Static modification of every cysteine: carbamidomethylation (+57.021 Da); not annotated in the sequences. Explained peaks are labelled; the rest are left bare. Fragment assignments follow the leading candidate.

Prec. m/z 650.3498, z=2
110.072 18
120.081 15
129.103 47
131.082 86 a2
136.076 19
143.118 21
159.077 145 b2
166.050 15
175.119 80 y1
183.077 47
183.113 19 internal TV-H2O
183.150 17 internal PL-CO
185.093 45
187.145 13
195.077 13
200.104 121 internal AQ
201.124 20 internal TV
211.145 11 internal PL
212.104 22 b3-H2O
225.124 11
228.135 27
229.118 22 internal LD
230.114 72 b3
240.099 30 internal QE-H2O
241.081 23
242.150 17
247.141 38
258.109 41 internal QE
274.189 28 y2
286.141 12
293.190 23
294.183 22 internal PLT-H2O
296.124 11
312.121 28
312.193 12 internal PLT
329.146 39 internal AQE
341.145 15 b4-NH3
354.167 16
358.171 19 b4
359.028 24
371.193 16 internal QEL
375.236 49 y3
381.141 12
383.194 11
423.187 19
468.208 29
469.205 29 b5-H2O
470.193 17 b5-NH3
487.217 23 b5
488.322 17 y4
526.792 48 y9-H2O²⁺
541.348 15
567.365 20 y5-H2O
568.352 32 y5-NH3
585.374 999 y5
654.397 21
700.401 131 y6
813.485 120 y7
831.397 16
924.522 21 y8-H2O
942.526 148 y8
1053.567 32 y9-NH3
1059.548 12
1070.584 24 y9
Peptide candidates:
1. SAAQELDPLTVR [99%]
Modified residues: none | Formula: C55H94N16O20 | Monoisotopic mass: 1298.6830 Da | Explained intensity: 80% | Source protein: Adenylyltransferase and sulfurtransferase MOCS3 (MOCS3, O95396) | Location: 429-440 | Taxon: Homo sapiens | Observed mass: 1298.685 Da | Residues the ladder does not order: S1-A2

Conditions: The sample originates from Homo sapiens. Method used for fragmentation: HCD.